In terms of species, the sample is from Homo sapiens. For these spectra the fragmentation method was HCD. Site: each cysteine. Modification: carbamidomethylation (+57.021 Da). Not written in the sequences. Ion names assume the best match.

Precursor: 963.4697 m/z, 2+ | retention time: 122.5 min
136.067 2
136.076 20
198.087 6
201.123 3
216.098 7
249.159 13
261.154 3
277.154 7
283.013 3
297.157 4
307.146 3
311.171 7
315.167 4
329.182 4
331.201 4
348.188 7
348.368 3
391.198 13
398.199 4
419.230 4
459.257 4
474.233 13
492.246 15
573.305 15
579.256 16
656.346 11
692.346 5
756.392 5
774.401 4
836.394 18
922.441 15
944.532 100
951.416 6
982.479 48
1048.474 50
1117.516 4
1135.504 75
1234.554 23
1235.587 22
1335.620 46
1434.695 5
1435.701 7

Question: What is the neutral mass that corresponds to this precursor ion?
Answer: The expression (m/z − 1.00728) × 2 evaluates to 1924.925 Da.

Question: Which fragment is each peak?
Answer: 261.154 (y3), 348.188 (y4), 419.230 (y5), 579.256 (y6), 692.346 (y7), 836.394 (y9), 951.416 (y10), 1048.474 (y11), 1135.504 (y12), 1335.620 (y14), 1434.695 (y15), 277.154 (b2), 391.198 (b3), 492.246 (b4), 474.233 (b4-18), 573.305 (b5-18), 774.401 (b7-17), 249.159 (a2), 198.087 (internal NT-18), 201.123 (internal TV), 216.098 (internal NT), 297.157 (internal NTV-18), 311.171 (internal LNT-18), 315.167 (internal NTV), 329.182 (internal LNT), 136.076 (imm Y), 1435.701 (y15 isotope)

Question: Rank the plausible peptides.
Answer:
1. YLNTVTVSPDGSLCASGGK, 99%

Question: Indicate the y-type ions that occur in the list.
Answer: y3, y4, y5, y6, y7, y9, y10, y11, y12, y14 and y15.

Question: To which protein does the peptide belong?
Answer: Small ribosomal subunit protein RACK1 (RACK1, P63244), residues 194 to 212.

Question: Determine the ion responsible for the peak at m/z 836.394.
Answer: The peak at m/z 836.394 comes from y9, that is, the last 9 residues (GSLCASGGK), charge 1+.